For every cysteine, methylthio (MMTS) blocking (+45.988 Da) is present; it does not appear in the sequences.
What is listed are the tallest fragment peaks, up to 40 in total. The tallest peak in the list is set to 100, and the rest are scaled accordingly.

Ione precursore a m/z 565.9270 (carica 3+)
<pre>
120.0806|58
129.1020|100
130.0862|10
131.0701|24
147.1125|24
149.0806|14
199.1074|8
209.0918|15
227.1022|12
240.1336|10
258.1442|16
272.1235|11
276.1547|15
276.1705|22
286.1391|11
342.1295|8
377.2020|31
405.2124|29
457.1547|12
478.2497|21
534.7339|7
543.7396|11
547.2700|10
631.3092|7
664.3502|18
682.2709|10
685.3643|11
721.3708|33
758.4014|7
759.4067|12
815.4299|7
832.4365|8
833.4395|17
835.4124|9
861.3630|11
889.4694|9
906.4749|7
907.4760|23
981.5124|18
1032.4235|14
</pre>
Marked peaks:
120.0806	imm(F)
129.1020	y1-H2O
130.0862	y1-NH3
147.1125	y1
199.1074	EP-CO internal
209.0918	EP-H2O internal
227.1022	EP internal
258.1442	y2-H2O
276.1547	y2
276.1705	b2
342.1295	PED internal
377.2020	y3
405.2124	b3
457.1547	PEDD internal
478.2497	y4
547.2700	y5-H2O
631.3092	b5
664.3502	y6
721.3708	y7
835.4124	y8
861.3630	b7
1032.4235	b9
Proposed sequence: FKEPEDDNGVSTTEK
How sure: 99%
Modifications: none
Formula: C71H110N18O30
Error: -2.6 ppm
Matched intensity: 69%
Cleavages seen: 10 of 14
Species: Marchantia polymorpha
Measured neutral mass: 1694.759 Da

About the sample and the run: Organism: Marchantia polymorpha. Proteolysis: trypsin. Tandem mass spectra were obtained on Orbitrap Exploris 480 by means of HCD fragmentation.